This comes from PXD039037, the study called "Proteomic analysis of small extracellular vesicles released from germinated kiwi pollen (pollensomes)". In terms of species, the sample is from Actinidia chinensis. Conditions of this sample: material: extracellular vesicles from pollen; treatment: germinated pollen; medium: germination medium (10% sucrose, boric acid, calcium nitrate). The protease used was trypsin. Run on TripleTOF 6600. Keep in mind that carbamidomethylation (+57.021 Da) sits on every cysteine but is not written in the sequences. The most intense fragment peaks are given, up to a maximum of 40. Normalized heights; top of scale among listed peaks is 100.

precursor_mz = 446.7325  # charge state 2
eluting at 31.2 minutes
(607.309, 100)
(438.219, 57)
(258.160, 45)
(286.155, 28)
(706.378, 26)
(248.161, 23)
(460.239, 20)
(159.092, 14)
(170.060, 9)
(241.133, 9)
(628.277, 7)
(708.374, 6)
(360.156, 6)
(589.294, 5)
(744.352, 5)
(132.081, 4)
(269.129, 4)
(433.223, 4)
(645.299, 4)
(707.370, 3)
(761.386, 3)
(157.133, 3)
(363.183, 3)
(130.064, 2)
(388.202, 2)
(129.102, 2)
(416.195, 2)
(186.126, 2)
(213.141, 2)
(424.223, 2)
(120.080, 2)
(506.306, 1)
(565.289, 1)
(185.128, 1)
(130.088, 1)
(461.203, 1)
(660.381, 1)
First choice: WVFPDTK, probability 99%
Mods: none
Error: +1.6 ppm
Share of listed intensity explained: 83%
Bond coverage: 5 of 6
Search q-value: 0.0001
Species: Actinidia chinensis
Observed mass: 891.450 Da
Stretches of unproven order: T6-K7
Assignments:
(607.309, 100) "y5"
(438.219, 57) "p-NH3²⁺"
(258.160, 45) "a2"
(286.155, 28) "b2"
(706.378, 26) "y6"
(248.161, 23) "y2"
(460.239, 20) "y4"
(159.092, 14) "imm. W"
(170.060, 9) "?"
(241.133, 9) "?"
(628.277, 7) "?"
(708.374, 6) "?"
(360.156, 6) "internal FPD"
(589.294, 5) "y5-H2O"
(744.352, 5) "?"
(132.081, 4) "?"
(269.129, 4) "?"
(433.223, 4) "b3"
(645.299, 4) "b5"
(707.370, 3) "?"
(761.386, 3) "?"
(157.133, 3) "?"
(363.183, 3) "y3"
(130.064, 2) "?"
(388.202, 2) "?"
(129.102, 2) "y1-H2O"
(416.195, 2) "?"
(186.126, 2) "?"
(213.141, 2) "?"
(424.223, 2) "?"
(120.080, 2) "imm. F"
(506.306, 1) "?"
(565.289, 1) "?"
(185.128, 1) "?"
(130.088, 1) "y1-NH3"
(461.203, 1) "internal FPDT"
(660.381, 1) "?"